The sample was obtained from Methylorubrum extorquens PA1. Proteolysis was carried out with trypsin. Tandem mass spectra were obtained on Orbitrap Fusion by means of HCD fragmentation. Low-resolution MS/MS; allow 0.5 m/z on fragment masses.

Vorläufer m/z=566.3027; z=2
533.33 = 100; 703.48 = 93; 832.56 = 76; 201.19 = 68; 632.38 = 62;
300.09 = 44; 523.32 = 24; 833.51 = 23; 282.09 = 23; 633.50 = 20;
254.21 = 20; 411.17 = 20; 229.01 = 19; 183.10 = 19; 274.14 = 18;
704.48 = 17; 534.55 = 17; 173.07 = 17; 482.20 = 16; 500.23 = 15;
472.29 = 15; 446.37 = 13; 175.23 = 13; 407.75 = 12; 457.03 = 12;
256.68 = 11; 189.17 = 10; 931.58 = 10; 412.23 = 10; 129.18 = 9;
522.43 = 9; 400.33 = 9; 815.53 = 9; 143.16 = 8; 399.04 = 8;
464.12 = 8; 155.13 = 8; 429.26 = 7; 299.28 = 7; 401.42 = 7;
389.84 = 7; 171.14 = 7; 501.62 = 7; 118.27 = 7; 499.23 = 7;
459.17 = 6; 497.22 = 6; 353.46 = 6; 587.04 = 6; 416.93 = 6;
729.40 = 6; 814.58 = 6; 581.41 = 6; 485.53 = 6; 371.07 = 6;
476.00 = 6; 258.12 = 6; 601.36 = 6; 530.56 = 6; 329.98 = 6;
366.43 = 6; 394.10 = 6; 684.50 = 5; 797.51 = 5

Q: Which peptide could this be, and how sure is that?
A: EAVEAVSTAVR 0.99

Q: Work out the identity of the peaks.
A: 175.23 y1 | 274.14 y2 | 446.37 y4 | 533.33 y5 | 632.38 y6 | 703.48 y7 | 832.56 y8 | 416.93 y8²⁺ | 931.58 y9 | 201.19 b2 | 300.09 b3 | 500.23 b5 | 814.58 y8-H2O | 815.53 y8-NH3 | 183.10 b2-H2O | 282.09 b3-H2O | 411.17 b4-H2O | 482.20 b5-H2O | 581.41 b6-H2O | 173.07 a2 | 472.29 a5 | 633.50 y6 13C | 704.48 y7 13C | 833.51 y8 13C